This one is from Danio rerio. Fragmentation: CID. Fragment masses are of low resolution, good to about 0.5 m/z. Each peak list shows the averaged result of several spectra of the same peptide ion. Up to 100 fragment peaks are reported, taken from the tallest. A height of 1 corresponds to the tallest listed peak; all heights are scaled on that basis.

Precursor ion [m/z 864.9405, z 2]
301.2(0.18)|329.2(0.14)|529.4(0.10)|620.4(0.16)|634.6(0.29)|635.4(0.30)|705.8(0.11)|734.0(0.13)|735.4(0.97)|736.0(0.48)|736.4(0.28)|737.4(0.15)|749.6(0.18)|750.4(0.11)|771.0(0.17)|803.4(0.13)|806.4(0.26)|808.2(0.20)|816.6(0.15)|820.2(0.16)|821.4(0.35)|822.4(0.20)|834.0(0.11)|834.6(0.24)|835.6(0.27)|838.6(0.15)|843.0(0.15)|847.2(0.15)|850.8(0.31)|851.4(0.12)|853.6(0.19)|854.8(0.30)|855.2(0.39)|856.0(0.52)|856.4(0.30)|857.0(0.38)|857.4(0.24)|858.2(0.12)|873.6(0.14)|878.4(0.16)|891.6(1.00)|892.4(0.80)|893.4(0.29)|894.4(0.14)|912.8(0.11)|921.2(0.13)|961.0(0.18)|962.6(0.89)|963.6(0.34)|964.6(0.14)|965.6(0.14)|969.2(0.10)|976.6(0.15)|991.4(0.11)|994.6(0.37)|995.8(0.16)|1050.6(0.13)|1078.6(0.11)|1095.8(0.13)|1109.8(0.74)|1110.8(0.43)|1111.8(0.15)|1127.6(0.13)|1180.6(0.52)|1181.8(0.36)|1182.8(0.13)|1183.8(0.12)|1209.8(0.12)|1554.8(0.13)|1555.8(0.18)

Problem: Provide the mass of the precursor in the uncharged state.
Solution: The expression (m/z − 1.00728) × 2 evaluates to 1727.866 Da.

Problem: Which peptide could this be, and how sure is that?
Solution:
1. YGQSLAFAGVTNTMLR, 0.99

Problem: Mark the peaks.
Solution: 634.6 y5, 735.4 y6, 834.6 y7, 891.6 y8, 962.6 y9, 1109.8 y10, 1180.6 y11, 620.4 b6, 838.6 b8, 994.6 b10, 1095.8 b11, 1209.8 b12, 1554.8 b15, 816.6 y7-H2O, 873.6 y8-H2O, 749.6 b7-H2O, 878.4 b9-NH3, 976.6 b10-H2O, 1078.6 b11-NH3, 856.0 prec-H2O++, 963.6 y9 isotope, 1110.8 y10 isotope